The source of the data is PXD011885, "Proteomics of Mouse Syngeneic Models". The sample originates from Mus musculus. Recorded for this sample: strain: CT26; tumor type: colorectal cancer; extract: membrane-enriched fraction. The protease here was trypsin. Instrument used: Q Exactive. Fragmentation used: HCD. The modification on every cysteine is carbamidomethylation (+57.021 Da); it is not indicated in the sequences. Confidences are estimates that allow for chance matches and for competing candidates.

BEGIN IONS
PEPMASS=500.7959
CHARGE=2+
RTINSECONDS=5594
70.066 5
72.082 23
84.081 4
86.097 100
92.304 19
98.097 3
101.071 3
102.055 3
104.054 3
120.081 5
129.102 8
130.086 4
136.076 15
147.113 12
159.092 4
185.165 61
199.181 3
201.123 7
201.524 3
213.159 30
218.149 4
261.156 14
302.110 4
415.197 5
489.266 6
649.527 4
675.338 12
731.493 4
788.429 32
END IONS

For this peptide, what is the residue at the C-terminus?
Lysine [K].

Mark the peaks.
V immonium 72.082; K-NH3 immonium 84.081; L/I immonium 86.097; y1-H2O 129.102; y1-NH3 130.086; y1 147.113; W immonium 159.092; a2 185.165; b2 213.159; y2 261.156; int(WD) 302.110; int(LWD) 415.197; y4 489.266; y5 675.338; y6 788.429

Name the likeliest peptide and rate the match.
LVLWDINK
Certainty: 99%

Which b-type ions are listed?
b2.

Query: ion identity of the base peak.
The signal at m/z 86.097 corresponds to L/I immonium, namely the immonium ion of leucine or isoleucine.